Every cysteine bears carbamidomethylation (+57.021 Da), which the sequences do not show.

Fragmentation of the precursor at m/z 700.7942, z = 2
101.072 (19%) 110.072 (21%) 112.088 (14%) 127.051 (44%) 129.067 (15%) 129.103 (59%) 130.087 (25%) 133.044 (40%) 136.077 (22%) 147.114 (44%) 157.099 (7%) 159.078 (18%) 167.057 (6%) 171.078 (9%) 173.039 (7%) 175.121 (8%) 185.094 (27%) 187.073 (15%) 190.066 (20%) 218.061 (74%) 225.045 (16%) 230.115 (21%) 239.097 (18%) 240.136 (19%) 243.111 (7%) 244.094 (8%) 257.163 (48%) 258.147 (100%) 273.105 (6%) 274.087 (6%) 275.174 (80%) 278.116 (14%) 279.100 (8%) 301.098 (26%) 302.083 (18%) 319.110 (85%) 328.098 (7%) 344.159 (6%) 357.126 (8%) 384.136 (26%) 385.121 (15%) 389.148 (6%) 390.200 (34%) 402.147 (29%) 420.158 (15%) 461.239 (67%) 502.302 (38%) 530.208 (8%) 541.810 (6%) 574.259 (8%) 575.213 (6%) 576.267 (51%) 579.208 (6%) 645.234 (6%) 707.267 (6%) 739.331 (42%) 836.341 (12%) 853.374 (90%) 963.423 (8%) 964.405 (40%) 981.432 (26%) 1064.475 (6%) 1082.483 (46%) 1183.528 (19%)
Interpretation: CGTTQNYDADQK
Match probability: 99%
Formula: C55H85N17O24S
Precursor error: +4.6 ppm
From protein: Fibronectin (FN1, P02751)
Protein positions: 446-457
Measured neutral mass: 1399.574 Da
Stretches of unproven order: C1-G2
Peak assignments:
147.114  y1
275.174  y2
390.200  y3
461.239  y4
576.267  y5
739.331  y6
853.374  y7
981.432  y8
1082.483  y9
1183.528  y10
218.061  b2
319.110  b3
420.158  b4
129.103  y1-H2O
130.087  y1-NH3
257.163  y2-H2O
258.147  y2-NH3
836.341  y7-NH3
963.423  y8-H2O
964.405  y8-NH3
1064.475  y9-H2O
301.098  b3-H2O
402.147  b4-H2O
530.208  b5-H2O
645.234  b6-NH3
133.044  a1
190.066  a2
159.078  internal GT
187.073  internal DA
230.115  internal TQ
243.111  internal QN
244.094  internal DQ
278.116  internal NY
279.100  internal YD
344.159  internal TQN
101.072  imm(Q)
136.077  imm(Y)

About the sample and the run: The sample originates from Homo sapiens. The sample: material: cell-derived extracellular matrix. Method used for fragmentation: HCD.